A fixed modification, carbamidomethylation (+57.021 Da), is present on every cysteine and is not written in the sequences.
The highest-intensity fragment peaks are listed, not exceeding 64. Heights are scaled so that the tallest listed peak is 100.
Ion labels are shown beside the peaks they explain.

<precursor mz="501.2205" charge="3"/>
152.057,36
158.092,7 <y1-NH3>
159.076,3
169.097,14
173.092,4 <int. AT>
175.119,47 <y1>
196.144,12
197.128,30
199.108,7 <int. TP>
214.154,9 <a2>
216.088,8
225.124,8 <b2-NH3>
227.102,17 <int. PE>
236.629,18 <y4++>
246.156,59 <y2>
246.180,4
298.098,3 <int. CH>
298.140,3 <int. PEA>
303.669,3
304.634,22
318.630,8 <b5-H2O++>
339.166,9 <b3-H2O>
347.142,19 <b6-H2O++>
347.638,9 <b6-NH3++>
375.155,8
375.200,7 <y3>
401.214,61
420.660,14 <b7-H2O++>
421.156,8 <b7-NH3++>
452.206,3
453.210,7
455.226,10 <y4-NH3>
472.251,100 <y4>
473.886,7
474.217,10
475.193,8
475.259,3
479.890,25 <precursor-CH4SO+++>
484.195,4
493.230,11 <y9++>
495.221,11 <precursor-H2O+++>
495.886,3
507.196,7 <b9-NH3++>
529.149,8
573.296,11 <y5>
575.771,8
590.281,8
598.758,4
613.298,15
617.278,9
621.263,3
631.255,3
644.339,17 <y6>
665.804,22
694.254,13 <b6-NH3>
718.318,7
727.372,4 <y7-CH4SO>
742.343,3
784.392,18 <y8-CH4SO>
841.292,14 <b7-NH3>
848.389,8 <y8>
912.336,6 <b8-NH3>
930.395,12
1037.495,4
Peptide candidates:
1) QLDCHGM(+15.99)ATPEAR | 99%
PTMs: oxidation on M7
Chemical formula: C59H96N20O22S2
Error: -3.5 ppm
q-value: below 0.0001
Source protein: Glucose-6-phosphate 1-dehydrogenase (zwf-2, Q5LP19)
Measured neutral mass: 1500.640 Da
Residues the ladder does not order: Q1-C4, G6-M7

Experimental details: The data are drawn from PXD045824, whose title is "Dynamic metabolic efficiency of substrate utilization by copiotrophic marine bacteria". Species in the dataset: Alteromonas macleodii and Ruegeria pomeroyi DSS-3. Sample details: strain: DSS-3; material: cells; medium: glucose + acetate. Digest: trypsin. Source instrument: Orbitrap Fusion.